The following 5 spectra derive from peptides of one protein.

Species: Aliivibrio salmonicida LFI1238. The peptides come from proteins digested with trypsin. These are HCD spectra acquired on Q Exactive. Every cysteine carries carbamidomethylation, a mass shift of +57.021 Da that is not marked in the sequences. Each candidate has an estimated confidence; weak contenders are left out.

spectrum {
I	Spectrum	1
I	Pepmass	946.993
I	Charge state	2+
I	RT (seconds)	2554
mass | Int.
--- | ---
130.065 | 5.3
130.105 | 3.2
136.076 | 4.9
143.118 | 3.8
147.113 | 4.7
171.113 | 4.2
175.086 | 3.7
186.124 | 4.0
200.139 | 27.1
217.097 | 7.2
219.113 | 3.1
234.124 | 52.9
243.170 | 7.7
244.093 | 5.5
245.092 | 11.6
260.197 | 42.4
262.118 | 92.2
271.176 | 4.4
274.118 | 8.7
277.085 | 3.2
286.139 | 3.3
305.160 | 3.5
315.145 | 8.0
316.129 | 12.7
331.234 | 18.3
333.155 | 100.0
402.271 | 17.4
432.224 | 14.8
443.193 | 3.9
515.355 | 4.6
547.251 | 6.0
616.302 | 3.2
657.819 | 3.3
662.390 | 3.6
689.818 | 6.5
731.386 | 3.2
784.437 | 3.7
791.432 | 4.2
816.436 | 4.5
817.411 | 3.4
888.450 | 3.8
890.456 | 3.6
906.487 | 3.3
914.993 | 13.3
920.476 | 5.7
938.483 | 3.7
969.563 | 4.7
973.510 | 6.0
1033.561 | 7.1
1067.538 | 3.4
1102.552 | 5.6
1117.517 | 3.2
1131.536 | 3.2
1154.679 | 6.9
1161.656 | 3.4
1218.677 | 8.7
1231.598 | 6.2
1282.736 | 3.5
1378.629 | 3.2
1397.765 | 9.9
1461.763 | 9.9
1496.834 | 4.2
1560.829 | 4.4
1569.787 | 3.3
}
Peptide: NFAVDQGKLEEM[Oxidation]IAAKL 99%
Assignments: [(143.118, "internal AV-CO"), (171.113, "internal AV"), (186.124, "internal GK"), (200.139, "internal AK"), (219.113, "internal FA"), (234.124, "a2"), (243.170, "y2-NH3"), (244.093, "internal DQ"), (245.092, "b2-NH3"), (260.197, "y2"), (262.118, "b2"), (271.176, "internal AAK"), (277.085, "internal EM[Oxidation]"), (286.139, "internal AVD"), (305.160, "a3"), (315.145, "b3-H2O"), (316.129, "b3-NH3"), (331.234, "y3"), (333.155, "b3"), (402.271, "y4"), (432.224, "b4"), (515.355, "y5"), (547.251, "b5"), (616.302, "b11++"), (662.390, "y6"), (689.818, "b12++"), (731.386, "y13++"), (784.437, "y15-CH4SO++"), (791.432, "y7"), (816.436, "y15++"), (914.993, "precursor-CH4SO++"), (920.476, "y8"), (938.483, "precursor-NH3++"), (969.563, "y9-CH4SO"), (973.510, "b9"), (1033.561, "y9"), (1102.552, "b10"), (1154.679, "y11-CH4SO"), (1161.656, "y10"), (1218.677, "y11"), (1231.598, "b11"), (1282.736, "y12-CH4SO"), (1378.629, "b12"), (1397.765, "y13-CH4SO"), (1461.763, "y13"), (1496.834, "y14-CH4SO"), (1560.829, "y14"), (1569.787, "b15-CH4SO")]

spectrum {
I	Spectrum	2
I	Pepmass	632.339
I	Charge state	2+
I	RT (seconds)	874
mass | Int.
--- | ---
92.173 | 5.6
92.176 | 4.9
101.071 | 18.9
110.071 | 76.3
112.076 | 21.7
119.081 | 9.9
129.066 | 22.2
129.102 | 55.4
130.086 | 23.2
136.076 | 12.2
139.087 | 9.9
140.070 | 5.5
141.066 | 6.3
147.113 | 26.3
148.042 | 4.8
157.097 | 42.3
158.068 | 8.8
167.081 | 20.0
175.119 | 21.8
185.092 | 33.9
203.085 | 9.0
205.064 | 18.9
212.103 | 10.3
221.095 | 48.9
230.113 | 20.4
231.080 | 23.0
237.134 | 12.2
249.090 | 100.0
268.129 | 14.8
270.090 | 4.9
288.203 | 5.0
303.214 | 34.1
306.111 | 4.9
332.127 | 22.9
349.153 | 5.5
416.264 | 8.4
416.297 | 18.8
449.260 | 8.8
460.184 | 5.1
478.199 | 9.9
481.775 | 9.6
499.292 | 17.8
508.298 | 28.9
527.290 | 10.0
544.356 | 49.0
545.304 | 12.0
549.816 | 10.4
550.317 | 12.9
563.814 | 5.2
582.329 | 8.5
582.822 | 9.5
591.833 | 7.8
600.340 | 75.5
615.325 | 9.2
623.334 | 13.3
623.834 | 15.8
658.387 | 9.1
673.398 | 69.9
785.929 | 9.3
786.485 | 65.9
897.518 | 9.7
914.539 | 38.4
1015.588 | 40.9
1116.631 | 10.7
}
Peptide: M[Oxidation]TTQLEQLRK 99%
Assignments: [(101.071, "imm Q"), (129.102, "y1-H2O"), (130.086, "y1-NH3"), (147.113, "y1"), (185.092, "b2-CH4SO"), (212.103, "internal TQ-H2O"), (221.095, "a2"), (230.113, "internal TQ"), (231.080, "b2-H2O"), (249.090, "b2"), (303.214, "y2"), (332.127, "b3-H2O"), (416.297, "y3"), (449.260, "y7-NH3++"), (460.184, "b4-H2O"), (478.199, "b4"), (499.292, "y8-H2O++"), (508.298, "y8++"), (527.290, "internal EQLR"), (544.356, "y4"), (549.816, "y9-H2O++"), (550.317, "y9-H2O++ isotope"), (600.340, "precursor-CH4SO++"), (623.334, "precursor-H2O++"), (623.834, "precursor-H2O++ isotope"), (673.398, "y5"), (786.485, "y6"), (897.518, "y7-NH3"), (914.539, "y7"), (1015.588, "y8"), (1116.631, "y9")]

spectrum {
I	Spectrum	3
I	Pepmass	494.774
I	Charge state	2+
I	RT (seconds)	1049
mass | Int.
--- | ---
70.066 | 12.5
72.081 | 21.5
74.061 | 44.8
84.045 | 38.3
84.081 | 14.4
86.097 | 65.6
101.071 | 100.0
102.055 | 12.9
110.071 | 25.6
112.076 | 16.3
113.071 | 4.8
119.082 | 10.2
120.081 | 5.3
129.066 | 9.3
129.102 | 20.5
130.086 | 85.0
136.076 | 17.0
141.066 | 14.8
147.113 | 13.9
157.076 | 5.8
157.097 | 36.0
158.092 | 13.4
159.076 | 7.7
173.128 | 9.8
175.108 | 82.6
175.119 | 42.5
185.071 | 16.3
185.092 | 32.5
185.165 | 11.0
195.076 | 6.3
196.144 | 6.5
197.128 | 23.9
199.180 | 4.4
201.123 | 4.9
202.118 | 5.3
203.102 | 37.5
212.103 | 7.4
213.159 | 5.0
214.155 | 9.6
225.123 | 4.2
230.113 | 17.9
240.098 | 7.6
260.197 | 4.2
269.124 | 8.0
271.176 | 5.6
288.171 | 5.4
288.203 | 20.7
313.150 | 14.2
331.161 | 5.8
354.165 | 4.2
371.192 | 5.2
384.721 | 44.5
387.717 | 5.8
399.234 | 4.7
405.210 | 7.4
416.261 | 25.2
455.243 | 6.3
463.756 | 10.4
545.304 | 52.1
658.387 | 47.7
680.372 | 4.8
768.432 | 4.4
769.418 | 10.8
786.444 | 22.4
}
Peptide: TTQLEQLR 99%
Assignments: [(74.061, "a1"), (84.045, "imm E-H2O"), (86.097, "imm L/I"), (101.071, "imm Q"), (102.055, "imm E"), (158.092, "y1-NH3"), (175.108, "a2"), (175.119, "y1"), (185.092, "b2-H2O"), (202.118, "internal TQ-CO"), (203.102, "b2"), (212.103, "internal TQ-H2O"), (230.113, "internal TQ"), (271.176, "y2-NH3"), (288.203, "y2"), (313.150, "b3-H2O"), (331.161, "b3"), (371.192, "internal QLE"), (384.721, "y6-H2O++"), (399.234, "y3-NH3"), (416.261, "y3"), (545.304, "y4"), (658.387, "y5"), (768.432, "y6-H2O"), (769.418, "y6-NH3"), (786.444, "y6")]

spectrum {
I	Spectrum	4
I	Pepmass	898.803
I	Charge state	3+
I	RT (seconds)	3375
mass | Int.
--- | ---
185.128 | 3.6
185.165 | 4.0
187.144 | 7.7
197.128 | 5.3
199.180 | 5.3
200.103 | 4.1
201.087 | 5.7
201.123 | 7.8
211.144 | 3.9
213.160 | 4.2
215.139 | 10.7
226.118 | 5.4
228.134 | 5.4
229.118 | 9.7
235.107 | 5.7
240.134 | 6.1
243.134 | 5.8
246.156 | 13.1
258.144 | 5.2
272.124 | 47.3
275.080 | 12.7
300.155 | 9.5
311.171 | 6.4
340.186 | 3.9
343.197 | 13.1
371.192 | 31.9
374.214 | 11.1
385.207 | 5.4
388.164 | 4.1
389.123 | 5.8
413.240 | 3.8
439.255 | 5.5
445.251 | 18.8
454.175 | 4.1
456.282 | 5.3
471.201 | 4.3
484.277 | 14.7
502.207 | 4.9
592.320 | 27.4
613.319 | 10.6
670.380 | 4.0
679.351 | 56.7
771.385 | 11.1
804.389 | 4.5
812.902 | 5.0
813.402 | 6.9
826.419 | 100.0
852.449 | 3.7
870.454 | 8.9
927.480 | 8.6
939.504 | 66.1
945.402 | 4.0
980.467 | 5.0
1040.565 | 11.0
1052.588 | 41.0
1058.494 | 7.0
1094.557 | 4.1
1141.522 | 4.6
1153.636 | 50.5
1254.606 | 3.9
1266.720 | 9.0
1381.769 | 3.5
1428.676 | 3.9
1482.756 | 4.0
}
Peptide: AAEVLEKEGINCNLTLLFSFAQAR 99%
Assignments: [(185.165, "internal VL-CO"), (187.144, "internal LT-CO"), (197.128, "internal LT-H2O"), (200.103, "internal AQ"), (201.087, "internal AE"), (201.123, "internal EV-CO"), (213.160, "internal VL"), (215.139, "internal LT"), (228.134, "internal IN"), (229.118, "internal EV"), (235.107, "internal FS"), (240.134, "internal EK-H2O"), (243.134, "internal LE"), (246.156, "y2"), (258.144, "internal EK"), (272.124, "b3"), (275.080, "internal NC"), (300.155, "internal AEV"), (343.197, "a4"), (371.192, "b4"), (374.214, "y3"), (388.164, "internal INC"), (389.123, "internal NCN"), (413.240, "internal AEVL"), (445.251, "y4"), (456.282, "a5"), (484.277, "b5"), (502.207, "internal INCN"), (592.320, "y5"), (613.319, "b6"), (679.351, "y6"), (771.385, "b14++"), (812.902, "b15-H2O++"), (813.402, "b15-NH3++"), (826.419, "y7"), (852.449, "b8-H2O"), (870.454, "b8"), (927.480, "b9"), (939.504, "y8"), (1040.565, "b10"), (1052.588, "y9"), (1153.636, "y10"), (1266.720, "y11"), (1428.676, "b13")]

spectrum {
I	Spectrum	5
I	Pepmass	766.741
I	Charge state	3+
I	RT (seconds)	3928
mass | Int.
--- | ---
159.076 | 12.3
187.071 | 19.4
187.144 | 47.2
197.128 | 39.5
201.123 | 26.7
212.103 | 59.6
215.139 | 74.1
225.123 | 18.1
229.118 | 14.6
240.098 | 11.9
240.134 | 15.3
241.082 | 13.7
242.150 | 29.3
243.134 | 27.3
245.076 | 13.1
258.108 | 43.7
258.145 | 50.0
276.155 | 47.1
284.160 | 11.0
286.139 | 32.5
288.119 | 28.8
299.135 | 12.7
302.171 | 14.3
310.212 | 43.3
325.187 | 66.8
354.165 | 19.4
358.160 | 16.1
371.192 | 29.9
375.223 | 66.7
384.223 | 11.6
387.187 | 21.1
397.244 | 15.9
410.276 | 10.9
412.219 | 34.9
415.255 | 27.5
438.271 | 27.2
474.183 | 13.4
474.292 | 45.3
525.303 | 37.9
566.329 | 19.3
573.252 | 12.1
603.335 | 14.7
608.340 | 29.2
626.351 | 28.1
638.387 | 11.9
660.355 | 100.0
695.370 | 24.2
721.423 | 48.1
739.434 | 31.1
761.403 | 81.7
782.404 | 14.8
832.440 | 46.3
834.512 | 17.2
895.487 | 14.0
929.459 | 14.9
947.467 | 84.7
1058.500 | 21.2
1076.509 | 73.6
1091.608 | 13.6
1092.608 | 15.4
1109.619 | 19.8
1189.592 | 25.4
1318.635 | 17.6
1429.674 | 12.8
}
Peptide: LTISPNLLQELEDATGEVVEK 99%
Assignments: [(159.076, "internal TG"), (187.071, "internal DA"), (187.144, "a2"), (197.128, "b2-H2O"), (201.123, "internal IS"), (212.103, "internal PN"), (215.139, "b2"), (225.123, "internal EL-H2O"), (229.118, "internal EV"), (240.098, "internal QE-H2O"), (242.150, "internal LQ"), (243.134, "internal EL"), (245.076, "internal ED"), (258.108, "internal QE"), (258.145, "y2-H2O"), (276.155, "y2"), (286.139, "internal GEV"), (288.119, "internal DAT"), (299.135, "internal SPN"), (302.171, "y5++"), (310.212, "b3-H2O"), (325.187, "internal PNL"), (358.160, "internal LED"), (371.192, "internal LQE"), (375.223, "y3"), (387.187, "internal TGEV"), (397.244, "b4-H2O"), (412.219, "internal ISPN"), (415.255, "b4"), (438.271, "internal PNLL"), (474.292, "y4"), (566.329, "internal PNLLQ"), (603.335, "y5"), (608.340, "b6-H2O"), (626.351, "b6"), (660.355, "y6"), (695.370, "internal PNLLQE"), (721.423, "b7-H2O"), (739.434, "b7"), (761.403, "y7"), (832.440, "y8"), (834.512, "b8-H2O"), (929.459, "y9-H2O"), (947.467, "y9"), (1058.500, "y10-H2O"), (1076.509, "y10"), (1091.608, "b10-H2O"), (1092.608, "b10-H2O isotope"), (1109.619, "b10"), (1189.592, "y11"), (1318.635, "y12"), (1429.674, "y13-NH3")]

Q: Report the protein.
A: Transaldolase (tal, B6ERE2).

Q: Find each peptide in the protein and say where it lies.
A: MTTQLEQLRK (1-10), TTQLEQLR (2-9), AAEVLEKEGINCNLTLLFSFAQAR (142-165), LTISPNLLQELEDATGEVVEK (241-261), NFAVDQGKLEEMIAAKL (300-316).

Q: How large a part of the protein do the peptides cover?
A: 72/316 residues (23%).